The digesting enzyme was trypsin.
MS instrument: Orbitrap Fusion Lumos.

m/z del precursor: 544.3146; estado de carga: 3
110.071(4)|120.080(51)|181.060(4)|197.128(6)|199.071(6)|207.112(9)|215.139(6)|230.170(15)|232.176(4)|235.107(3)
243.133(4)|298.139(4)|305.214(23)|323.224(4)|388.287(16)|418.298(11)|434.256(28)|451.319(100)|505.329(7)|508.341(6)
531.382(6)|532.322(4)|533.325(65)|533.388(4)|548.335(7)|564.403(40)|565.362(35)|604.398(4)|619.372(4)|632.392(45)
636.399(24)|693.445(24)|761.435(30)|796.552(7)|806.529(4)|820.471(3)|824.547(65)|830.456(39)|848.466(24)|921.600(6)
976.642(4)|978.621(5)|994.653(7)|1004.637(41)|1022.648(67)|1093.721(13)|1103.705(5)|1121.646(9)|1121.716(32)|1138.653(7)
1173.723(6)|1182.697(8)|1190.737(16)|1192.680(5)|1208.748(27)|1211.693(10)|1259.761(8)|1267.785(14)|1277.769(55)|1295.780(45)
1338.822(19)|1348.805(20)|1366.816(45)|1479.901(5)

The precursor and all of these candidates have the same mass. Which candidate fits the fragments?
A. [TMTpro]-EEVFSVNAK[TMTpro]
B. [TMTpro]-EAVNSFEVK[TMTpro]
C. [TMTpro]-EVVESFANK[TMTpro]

Choice C, [TMTpro]-EVVESFANK[TMTpro]. How many b and y ions does each candidate match? 3 for A, 2 for B and 8 for C.

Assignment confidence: 99%
Fragment assignments: 451.319 y1, 533.325 b2, 120.080 immonium F, 632.392 b3, 830.456 b5-H2O, 565.362 y2, 761.435 b4, 434.256 b1, 636.399 y3, 848.466 b5, 305.214 tag ion, 548.335 y2-NH3, 505.329 a2, 619.372 y3-NH3, 604.398 a3, 820.471 a5